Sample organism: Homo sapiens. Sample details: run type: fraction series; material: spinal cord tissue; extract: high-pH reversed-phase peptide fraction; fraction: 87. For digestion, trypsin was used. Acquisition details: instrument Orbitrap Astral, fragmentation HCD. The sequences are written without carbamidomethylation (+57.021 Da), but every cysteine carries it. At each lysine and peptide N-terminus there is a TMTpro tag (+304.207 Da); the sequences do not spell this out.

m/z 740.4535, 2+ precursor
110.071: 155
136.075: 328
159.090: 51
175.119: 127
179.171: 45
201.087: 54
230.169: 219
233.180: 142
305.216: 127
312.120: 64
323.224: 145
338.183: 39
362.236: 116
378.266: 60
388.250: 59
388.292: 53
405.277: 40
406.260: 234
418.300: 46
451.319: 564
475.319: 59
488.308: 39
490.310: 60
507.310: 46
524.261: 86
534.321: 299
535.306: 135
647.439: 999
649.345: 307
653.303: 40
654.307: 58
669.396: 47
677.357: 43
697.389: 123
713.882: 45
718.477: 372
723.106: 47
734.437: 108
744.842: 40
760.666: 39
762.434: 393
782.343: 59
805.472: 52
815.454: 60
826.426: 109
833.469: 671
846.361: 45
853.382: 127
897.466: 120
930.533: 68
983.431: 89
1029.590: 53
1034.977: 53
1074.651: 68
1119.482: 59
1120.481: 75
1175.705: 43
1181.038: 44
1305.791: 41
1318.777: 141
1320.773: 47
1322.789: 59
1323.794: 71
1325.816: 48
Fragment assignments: 451.319 [y_1 +K], 647.439 [y_3 +PV], 718.477 [y_4 +A], 1074.651 [y_7 +ENL], 406.260 [b_1 +T], 535.306 [b_2 +E], 649.345 [b_3 +N], 762.434 [b_4 +L], 833.469 [b_5 +A], 930.533 [b_6 +P], 1029.590 [b_7 +V], 815.454 [b_5-H2O], 378.266 [a_1], 507.310 [a_2], 734.437 [a_4], 805.472 [a_5], 305.216 [cleaved tag]
Candidate peptides:
- TENLAPVK | firm, 99%
Mods: only the fixed ones
Chemical formula: C54[13C]14H116N12[15N]4O19
Precursor error: -2.0 ppm
Explained intensity: 52%
Cleavages seen: 7 of 7
Protein: Fasciculation and elongation protein zeta-1 (FEZ1, Q99689)